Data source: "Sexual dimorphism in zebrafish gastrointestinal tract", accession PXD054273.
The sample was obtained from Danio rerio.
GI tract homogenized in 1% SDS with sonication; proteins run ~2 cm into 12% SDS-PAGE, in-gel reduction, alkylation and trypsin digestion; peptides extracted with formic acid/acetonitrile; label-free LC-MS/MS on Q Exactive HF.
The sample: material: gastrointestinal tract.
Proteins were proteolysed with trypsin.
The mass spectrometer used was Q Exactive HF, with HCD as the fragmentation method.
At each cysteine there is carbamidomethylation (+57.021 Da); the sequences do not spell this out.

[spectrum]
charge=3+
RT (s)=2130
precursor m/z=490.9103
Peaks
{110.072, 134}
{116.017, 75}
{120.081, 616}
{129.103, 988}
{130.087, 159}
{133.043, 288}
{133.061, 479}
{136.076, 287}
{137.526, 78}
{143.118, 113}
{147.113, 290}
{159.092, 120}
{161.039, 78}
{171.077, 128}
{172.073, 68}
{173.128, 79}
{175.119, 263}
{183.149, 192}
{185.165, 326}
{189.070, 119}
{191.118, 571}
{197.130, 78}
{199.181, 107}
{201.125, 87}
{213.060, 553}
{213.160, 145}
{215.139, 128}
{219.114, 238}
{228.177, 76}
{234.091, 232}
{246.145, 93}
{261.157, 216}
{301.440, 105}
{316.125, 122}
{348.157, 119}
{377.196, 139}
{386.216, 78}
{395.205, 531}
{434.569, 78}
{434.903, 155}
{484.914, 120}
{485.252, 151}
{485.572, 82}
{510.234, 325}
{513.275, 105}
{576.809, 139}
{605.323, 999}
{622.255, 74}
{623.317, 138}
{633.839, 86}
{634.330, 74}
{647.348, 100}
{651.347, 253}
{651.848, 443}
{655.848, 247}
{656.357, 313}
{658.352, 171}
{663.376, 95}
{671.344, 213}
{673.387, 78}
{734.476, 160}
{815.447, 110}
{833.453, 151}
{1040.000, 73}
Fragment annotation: y1 (175.119); y3 (395.205); y4 (510.234); y5 (623.317); y7 (833.453); y9^2+ (576.809); y10^2+ (605.323); y11^2+ (655.848); y3-H2O (377.196); y7-H2O (815.447); a1 (133.043); a2 (234.091); imm(Y) (136.076)
Sequences that fit:
  CTGYRPIIDGYR, 99%
PTMs: only the fixed ones
Chemical formula: C64H99N19O19S
Calculated mass: 1469.7085 Da
Intensity explained: 29%
Bond coverage: 8 of 11
Protein: Aldehyde oxidase 6 (aox6, F1Q5R8)
Taxon: Danio rerio
Neutral mass: 1469.709 Da
Residues whose order the peaks leave open: Y4-R5, P6-I7, G10-Y11